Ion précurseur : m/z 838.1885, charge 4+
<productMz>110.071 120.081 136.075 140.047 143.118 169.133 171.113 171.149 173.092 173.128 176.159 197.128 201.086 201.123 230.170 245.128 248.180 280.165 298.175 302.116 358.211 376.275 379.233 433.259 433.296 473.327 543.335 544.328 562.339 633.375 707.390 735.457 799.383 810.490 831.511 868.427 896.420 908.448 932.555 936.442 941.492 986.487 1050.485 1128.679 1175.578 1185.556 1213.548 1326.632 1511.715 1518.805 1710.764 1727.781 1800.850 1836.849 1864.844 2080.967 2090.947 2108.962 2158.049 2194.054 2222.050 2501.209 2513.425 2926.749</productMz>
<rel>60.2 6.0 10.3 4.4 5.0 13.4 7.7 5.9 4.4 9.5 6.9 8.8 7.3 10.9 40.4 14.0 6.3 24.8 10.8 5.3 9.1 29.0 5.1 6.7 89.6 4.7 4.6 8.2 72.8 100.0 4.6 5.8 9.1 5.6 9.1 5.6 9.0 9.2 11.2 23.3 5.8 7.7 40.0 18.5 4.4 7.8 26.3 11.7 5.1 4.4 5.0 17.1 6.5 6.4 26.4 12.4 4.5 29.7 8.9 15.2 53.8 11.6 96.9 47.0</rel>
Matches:
  [+229.1629]-AM[+31.9898]TYAHNYLGQTDHPFLPVTVVAEGK[+229.1629] | 0.85
Mods: a TMT 6/10/11-plex tag on the N-terminus, dioxidation on M2 and a TMT 6/10/11-plex tag on K26 | Matched intensity: 77% | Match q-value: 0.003 | Protein match: Gelsolin-like domain-containing protein (NEMVEDRAFT_v1g98476, A7RZ88) | Neutral mass: 3348.725 Da | Order not shown by the fragments: A1-A5, G10-Q11, T12-D13, P15-F16, P18-V19
Interpreted peaks:
633.375 y4+
433.296 y2+
562.339 y3+
110.071 imm. H
2222.050 b17+
230.170 cleaved tag
1050.485 b7+
2108.962 b16+
376.275 y1+
1864.844 b14+
1213.548 b8+
280.165 int PVT-H2O
936.442 b6+
1128.679 y9+
1727.781 b13+
2194.054 a17+
245.128 int PF
169.133 int PV-CO
2080.967 a16+
1326.632 b9+
2501.209 b20-H2O+
932.555 y7+
201.123 int VT
298.175 int PVT
136.075 imm. Y
173.128 int VT-CO
908.448 a6+
799.383 b5+
831.511 y6+
358.211 y5-NH3++
197.128 int PV
544.328 y3-H2O+
1185.556 a8+
171.113 int LG
201.086 int AE
1836.849 a14+
120.081 imm. F
1511.715 b11+
1710.764 b13-NH3+
143.118 int LG-CO
2090.947 b16-H2O+
173.092 int AE-CO

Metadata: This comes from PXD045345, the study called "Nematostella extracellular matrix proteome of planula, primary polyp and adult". This sample is of Nematostella vectensis origin. Recorded for this sample: material: decellularized mesoglea (extracellular matrix). Enzymatic digestion was performed using trypsin. The instrument was Q Exactive.